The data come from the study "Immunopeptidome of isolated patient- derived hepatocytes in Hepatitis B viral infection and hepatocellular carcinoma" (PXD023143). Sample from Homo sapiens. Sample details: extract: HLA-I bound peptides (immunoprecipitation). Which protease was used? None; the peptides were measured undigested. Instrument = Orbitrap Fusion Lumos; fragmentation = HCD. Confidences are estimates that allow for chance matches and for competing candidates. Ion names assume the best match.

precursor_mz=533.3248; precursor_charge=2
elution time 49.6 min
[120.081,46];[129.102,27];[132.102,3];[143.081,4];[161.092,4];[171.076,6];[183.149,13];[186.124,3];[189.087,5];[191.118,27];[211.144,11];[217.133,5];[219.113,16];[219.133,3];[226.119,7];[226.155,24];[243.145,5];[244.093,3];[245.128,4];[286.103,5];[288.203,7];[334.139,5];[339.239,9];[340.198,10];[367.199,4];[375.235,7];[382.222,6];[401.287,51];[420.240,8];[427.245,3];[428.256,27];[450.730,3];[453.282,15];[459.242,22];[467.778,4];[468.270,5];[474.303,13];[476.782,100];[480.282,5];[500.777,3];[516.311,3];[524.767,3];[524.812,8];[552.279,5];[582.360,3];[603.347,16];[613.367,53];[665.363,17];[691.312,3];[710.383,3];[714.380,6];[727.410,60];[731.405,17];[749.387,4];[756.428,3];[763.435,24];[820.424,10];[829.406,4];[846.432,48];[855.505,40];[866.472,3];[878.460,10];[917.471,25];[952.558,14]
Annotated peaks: y1 +I = 132.102, y2 +R = 288.203, y3 +L = 401.287, y4 +D = 516.311, y5 +P = 613.367, y6 +N = 727.410, y7 +K = 855.505, y7^2 = 428.256, y8 +P = 952.558, y8^2 = 476.782, b2 +LP = 211.144, b3 +K = 339.239, b4 +N = 453.282, b6 +PD = 665.363, b8^2 +LR = 467.778, y6-NH3 = 710.383, y8-NH3^2 = 468.270, a2 = 183.149, parent-NH3^2 = 524.812, int(PK) = 226.155, int(KN) = 243.145, int(PKN) = 340.198, int(PKNPD) = 552.279
Ranking:
  LPKNPDLRI - confident
Modifications: none; Molecular formula: C48H84N14O13; Calculated monoisotopic mass: 1064.6342 Da; Explained intensity: 53%; Cleavages seen: 8 of 8; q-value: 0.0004; Source protein: 26S proteasome non-ATPase regulatory subunit 6 (PSMD6, Q15008); Position in protein: 11-19; Residues the ladder does not order: none
Probable co-eluting peptide: FADQEVRSL [z=2] - b2 = 219.113, y2 = 219.133, b3 = 334.139, y3 = 375.235, y4 = 474.303, y5 = 603.347, y6 = 731.405, y7 = 846.432, y8 = 917.471